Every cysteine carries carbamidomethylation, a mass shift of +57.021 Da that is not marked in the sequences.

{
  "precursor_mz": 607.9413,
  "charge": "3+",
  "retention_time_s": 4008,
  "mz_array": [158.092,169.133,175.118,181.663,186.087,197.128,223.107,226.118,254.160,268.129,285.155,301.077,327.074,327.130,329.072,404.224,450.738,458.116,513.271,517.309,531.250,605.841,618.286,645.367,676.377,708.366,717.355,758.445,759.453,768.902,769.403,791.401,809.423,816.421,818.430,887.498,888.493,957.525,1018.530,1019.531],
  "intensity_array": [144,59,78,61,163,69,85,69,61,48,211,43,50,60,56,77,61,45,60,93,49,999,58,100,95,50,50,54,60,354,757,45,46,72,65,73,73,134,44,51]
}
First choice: DNYPDGNMVVVSPDSGR
Est. probability: 90%
Could also be: nothing close
Mods: none | Chemical formula: C75H116N22O29S | Precursor mass error: +1.2 ppm | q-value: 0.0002 | Species: Mycobacterium tuberculosis | Precursor neutral mass: 1820.802 Da | Residues the ladder does not order: D1-V9, P13-G16
Annotation:
- 175.118: y1
- 531.250: y5
- 618.286: y6
- 717.355: y7
- 816.421: y8
- 158.092: y1-NH3

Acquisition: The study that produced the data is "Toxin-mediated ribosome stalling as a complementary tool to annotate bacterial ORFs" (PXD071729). Sampled organism(s): Mycobacterium tuberculosis H37Rv. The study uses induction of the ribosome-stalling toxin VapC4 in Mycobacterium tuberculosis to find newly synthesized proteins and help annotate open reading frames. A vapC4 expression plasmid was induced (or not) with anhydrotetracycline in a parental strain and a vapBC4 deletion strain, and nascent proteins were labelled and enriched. The protease used was trypsin. The measurements were made on Orbitrap Eclipse.